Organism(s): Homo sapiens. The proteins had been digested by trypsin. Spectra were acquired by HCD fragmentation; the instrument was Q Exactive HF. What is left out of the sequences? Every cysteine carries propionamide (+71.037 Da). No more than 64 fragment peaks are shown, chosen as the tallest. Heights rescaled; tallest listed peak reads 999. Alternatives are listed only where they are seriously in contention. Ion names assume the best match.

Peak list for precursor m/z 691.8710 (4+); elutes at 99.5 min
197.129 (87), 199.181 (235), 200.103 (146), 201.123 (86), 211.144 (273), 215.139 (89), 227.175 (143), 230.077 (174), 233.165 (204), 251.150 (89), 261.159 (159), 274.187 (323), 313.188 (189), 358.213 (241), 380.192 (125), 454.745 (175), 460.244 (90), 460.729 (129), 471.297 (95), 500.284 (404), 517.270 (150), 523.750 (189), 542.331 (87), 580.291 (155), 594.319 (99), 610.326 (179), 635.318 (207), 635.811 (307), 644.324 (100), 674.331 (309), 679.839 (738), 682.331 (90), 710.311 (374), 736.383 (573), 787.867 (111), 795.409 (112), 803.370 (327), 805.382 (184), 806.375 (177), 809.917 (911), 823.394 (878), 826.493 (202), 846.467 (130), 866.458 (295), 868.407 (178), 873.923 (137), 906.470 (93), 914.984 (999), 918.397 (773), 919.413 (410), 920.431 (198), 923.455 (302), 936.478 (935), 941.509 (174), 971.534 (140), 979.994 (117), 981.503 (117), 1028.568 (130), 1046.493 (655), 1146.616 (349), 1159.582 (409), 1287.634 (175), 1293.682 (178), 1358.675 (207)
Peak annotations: 274.187 (y2), 500.284 (y4), 674.331 (y5), 803.370 (y6), 918.397 (y7), 1046.493 (y8), 523.750 (y8^2), 1159.582 (y9), 580.291 (y9^2), 1287.634 (y10), 644.324 (y10^2), 1358.675 (y11), 679.839 (y11^2), 736.383 (y12^2), 809.917 (y13^2), 866.458 (y14^2), 914.984 (y15^2), 610.326 (y15^3), 971.534 (y16^2), 230.077 (b2), 710.311 (b6), 823.394 (b7), 936.478 (b8), 517.270 (b9^2), 1146.616 (b10), 1293.682 (b11), 635.318 (y10-18^2), 635.811 (y10-17^2), 906.470 (y15-17^2), 805.382 (b7-18), 806.375 (b7-17), 197.129 (int TI-18), 199.181 (int LL-28), 200.103 (int AQ), 211.144 (int LP), 215.139 (int TI), 227.175 (int LL), 233.165 (int LF-28), 251.150 (int HL), 261.159 (int LF), 313.188 (int LAQ), 358.213 (int PLF), 380.192 (int IEH), 471.297 (int LPLF), 542.331 (int PLFLA)
Plausible peptides:
#1 DNTIEHLLPLFLAQLKDECPEVR 90%
Modified residues: only the fixed ones; Calculated mass: 2763.4266 Da; Precursor error: +10.2 ppm; Cleavages seen: 16 of 22; From protein: Serine/threonine-protein phosphatase 2A 65 kDa regulatory subunit A alpha isoform (PPP2R1A, P30153); Precursor neutral mass: 2763.455 Da; Order taken from the database: D1-N2, T3-H6, P20-E21, V22-R23